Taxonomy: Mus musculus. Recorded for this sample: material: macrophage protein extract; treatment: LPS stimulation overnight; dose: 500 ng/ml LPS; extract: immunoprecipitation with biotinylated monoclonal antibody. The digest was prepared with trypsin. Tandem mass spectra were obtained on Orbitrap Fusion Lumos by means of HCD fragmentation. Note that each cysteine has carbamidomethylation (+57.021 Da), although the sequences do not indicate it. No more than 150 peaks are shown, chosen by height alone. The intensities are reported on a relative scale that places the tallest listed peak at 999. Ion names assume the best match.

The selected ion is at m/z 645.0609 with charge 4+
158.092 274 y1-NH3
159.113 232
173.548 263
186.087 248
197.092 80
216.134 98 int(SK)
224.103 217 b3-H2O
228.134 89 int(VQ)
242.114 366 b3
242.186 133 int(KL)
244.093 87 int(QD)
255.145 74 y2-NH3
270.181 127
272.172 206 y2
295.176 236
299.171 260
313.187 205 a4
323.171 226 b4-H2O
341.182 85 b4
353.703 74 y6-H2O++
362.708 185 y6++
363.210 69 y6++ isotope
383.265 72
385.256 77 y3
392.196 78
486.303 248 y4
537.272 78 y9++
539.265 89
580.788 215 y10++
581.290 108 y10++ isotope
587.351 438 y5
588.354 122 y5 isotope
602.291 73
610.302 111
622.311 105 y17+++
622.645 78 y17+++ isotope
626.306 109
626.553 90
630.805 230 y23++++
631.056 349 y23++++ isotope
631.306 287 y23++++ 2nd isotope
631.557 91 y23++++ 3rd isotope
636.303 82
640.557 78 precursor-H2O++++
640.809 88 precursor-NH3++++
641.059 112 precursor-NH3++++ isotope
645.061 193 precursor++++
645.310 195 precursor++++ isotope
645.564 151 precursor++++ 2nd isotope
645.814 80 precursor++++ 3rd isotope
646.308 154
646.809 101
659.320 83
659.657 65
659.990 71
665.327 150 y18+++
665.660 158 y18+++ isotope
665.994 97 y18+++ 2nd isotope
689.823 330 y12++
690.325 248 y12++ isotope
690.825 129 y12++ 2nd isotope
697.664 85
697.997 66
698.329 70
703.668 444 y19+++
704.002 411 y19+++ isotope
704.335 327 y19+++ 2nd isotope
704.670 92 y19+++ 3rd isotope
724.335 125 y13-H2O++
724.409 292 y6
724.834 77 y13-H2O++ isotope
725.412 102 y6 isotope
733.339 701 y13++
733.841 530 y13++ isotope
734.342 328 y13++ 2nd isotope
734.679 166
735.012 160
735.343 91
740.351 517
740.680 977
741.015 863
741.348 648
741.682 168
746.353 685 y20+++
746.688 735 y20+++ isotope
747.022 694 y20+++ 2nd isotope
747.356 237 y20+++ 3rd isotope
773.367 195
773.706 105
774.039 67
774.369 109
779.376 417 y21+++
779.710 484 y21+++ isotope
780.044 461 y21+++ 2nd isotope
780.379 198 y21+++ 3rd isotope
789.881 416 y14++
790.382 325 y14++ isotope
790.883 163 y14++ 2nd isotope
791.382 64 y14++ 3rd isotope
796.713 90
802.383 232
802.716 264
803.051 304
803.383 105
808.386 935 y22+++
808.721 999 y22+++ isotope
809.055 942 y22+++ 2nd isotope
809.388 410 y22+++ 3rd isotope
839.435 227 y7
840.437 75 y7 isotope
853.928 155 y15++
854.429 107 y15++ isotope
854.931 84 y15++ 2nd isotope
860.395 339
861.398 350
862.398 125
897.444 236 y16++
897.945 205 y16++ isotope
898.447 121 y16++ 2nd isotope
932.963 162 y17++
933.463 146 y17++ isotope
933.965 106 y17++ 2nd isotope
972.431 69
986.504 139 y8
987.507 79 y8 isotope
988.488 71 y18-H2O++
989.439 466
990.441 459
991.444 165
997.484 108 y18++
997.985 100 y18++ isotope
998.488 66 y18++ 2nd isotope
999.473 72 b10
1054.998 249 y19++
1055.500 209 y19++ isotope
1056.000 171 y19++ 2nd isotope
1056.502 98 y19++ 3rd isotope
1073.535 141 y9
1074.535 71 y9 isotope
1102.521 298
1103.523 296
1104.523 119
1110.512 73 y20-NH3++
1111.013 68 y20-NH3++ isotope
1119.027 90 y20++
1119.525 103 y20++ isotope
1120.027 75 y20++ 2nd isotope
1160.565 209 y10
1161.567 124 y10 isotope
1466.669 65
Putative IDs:
1) GPSVQDEASKLSSMSSFDHTTLPR: 0.99
Modifications: none
Elemental formula: C108H173N31O40S
Explained intensity: 68%
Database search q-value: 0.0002
Species: Mus musculus
Neutral mass: 2576.214 Da
Stretches of unproven order: S13-M14, P23-R24
Probably mixed in: NALESYAFNMK [z=2] - 186.09 b2 | 299.17 b3 | 392.20 y3 | 539.27 y4 | 610.30 y5 | 773.37 y6 | 860.40 y7 | 989.44 y8 | 1102.52 y9